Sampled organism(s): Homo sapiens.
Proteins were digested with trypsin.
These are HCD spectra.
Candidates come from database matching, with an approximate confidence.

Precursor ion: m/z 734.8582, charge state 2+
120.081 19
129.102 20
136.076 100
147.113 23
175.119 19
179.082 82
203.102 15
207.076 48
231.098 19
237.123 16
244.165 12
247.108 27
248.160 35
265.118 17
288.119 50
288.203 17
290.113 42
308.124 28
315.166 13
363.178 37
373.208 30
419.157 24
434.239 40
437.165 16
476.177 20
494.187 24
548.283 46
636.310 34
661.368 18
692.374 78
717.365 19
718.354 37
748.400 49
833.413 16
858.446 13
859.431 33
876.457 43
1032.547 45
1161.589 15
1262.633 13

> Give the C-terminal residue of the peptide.
Lysine [K].

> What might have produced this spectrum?
[+43.0058]-YTEGVQSLNWTK, very high, 99%

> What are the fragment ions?
immonium Y at 136.08; a(1) at 179.08; int(TEG) at 288.12; y(6) at 748.40; b(1) at 207.08; y(4) at 548.28; y(9) at 1032.55; y(7) at 876.46; b(2)-H2O at 290.11; y(3) at 434.24; y(2) at 248.16; y(7)-NH3 at 859.43; b(2) at 308.12; b(3)-H2O at 419.16; b(4) at 494.19; y(1) at 147.11; b(4)-H2O at 476.18; y(1)-H2O at 129.10; int(TE) at 231.10; y(5) at 661.37; b(3) at 437.17; int(TE-CO) at 203.10; y(10) at 1161.59; int(VQS) at 315.17; y(11) at 1262.63; y(7)-H2O at 858.45